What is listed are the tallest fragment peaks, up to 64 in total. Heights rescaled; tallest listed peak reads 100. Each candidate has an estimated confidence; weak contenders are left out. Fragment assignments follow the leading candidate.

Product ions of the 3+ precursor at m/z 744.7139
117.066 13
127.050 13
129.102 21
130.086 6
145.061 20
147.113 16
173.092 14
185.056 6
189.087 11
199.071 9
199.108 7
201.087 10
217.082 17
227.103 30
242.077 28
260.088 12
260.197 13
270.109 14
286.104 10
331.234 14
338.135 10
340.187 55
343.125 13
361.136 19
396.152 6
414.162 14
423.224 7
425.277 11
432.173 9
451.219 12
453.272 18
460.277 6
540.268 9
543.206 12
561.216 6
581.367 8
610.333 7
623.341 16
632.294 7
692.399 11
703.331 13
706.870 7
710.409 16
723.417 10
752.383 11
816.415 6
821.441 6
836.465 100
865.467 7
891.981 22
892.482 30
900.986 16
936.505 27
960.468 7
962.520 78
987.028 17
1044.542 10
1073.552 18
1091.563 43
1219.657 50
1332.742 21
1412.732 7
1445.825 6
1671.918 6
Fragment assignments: [(147.113, "y1 +K"), (260.197, "y2 +I"), (331.234, "y3 +A"), (460.277, "y4 +E"), (623.341, "y5 +Y"), (752.383, "y6 +E"), (865.467, "y7 +L"), (962.520, "y8 +P"), (1091.563, "y9 +E"), (1219.657, "y10 +K"), (610.333, "y10²⁺"), (1332.742, "y11 +I"), (1445.825, "y12 +L"), (723.417, "y12²⁺"), (1671.918, "y14 +PE"), (836.465, "y14²⁺"), (900.986, "y15²⁺ +E"), (936.505, "y16²⁺ +A"), (987.028, "y17²⁺ +T"), (1044.542, "y18²⁺ +D"), (145.061, "b2 +GS"), (260.088, "b3 +D"), (361.136, "b4 +T"), (432.173, "b5 +A"), (561.216, "b6 +E"), (129.102, "y1-H2O"), (130.086, "y1-NH3"), (1073.552, "y9-H2O"), (891.981, "y15-H2O²⁺"), (127.050, "b2-H2O"), (242.077, "b3-H2O"), (343.125, "b4-H2O"), (414.162, "b5-H2O"), (543.206, "b6-H2O"), (117.066, "a2"), (173.092, "internal TA"), (189.087, "internal DT-CO"), (199.071, "internal DT-H2O"), (199.108, "internal EP-CO"), (201.087, "internal AE"), (217.082, "internal DT"), (227.103, "internal EP"), (340.187, "internal PEL"), (453.272, "internal PELI"), (581.367, "internal PELIK"), (632.294, "internal PLEYE"), (703.331, "internal PLEYEA"), (710.409, "internal PELIKE"), (892.482, "y15-H2O²⁺ isotope")]
First choice: GSDTAEPELIKEPLEYEAIK 0.99
Modifications: none
Mass error: -0.5 ppm
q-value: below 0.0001
Taxon: Prevotella intermedia
Order not fixed by the main ion series: G1-S2, P7-E8

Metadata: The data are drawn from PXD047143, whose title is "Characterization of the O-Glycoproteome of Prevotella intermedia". Derived from Prevotella intermedia ATCC 25611 = DSM 20706. Sample conditions: strain: ATCC 25611. Protein cleavage by trypsin. MS used: Orbitrap Fusion Lumos.